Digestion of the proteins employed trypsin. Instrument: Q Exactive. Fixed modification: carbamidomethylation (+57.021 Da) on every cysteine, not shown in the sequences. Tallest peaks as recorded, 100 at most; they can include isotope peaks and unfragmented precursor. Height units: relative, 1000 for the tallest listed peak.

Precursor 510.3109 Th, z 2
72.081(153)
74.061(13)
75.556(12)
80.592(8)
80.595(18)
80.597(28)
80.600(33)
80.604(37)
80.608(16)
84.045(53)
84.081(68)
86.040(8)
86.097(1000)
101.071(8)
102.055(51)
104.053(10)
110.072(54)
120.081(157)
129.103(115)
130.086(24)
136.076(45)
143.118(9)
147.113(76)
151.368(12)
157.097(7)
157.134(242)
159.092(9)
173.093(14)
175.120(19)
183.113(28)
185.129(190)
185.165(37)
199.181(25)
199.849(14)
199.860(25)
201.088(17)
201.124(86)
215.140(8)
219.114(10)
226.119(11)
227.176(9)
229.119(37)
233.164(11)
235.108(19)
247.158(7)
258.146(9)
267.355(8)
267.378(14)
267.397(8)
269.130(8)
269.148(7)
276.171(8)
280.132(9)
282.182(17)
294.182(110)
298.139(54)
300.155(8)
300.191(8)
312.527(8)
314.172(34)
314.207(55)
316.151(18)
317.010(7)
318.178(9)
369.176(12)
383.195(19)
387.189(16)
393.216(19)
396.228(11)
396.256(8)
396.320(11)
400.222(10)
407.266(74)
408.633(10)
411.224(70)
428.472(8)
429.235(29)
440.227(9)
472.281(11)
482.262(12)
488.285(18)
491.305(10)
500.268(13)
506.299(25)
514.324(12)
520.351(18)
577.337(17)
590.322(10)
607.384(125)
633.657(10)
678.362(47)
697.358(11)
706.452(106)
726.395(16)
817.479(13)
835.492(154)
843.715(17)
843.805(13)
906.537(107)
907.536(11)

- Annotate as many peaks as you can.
  147.113 y1
294.182 y2
407.266 y3
520.351 y4
607.384 y5
706.452 y6
835.492 y7
906.537 y8
185.129 b2
314.172 b3
500.268 b5
129.103 y1-H2O
130.086 y1-NH3
276.171 y2-H2O
817.479 y7-H2O
482.262 b5-H2O
157.134 a2
472.281 a5
173.093 int. AE-CO
183.113 int. SL-H2O
199.181 int. LL-CO
201.088 int. AE
201.124 int. SL
227.176 int. LL
229.119 int. EV
282.182 int. VSL-H2O
298.139 int. EVS-H2O
300.155 int. AEV
300.191 int. VSL
314.207 int. SLL
316.151 int. EVS
387.189 int. AEVS
429.235 int. EVSL
72.081 immonium V
84.045 immonium E-H2O
84.081 immonium K-NH3
86.097 immonium L/I
102.055 immonium E
120.081 immonium F
907.536 y8 M+1

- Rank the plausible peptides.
  LAEVSLLFK
Reliability: 99%
Close rivals: n/a

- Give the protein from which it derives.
  PTS sugar transporter subunit IIA (FUT82_06375, A0A0B7GQQ6, Treponema phagedenis), residues 117 to 125; number of other genes with the same peptide: 4.

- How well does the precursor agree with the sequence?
  The theoretical value, m/z 510.3104, yields a relative error of +0.9 ppm.

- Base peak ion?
  That peak, m/z 86.097, is immonium L/I: the immonium ion of leucine or isoleucine.

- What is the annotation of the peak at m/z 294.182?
  m/z 294.182: y2, the last 2 residues (FK), charge 1+.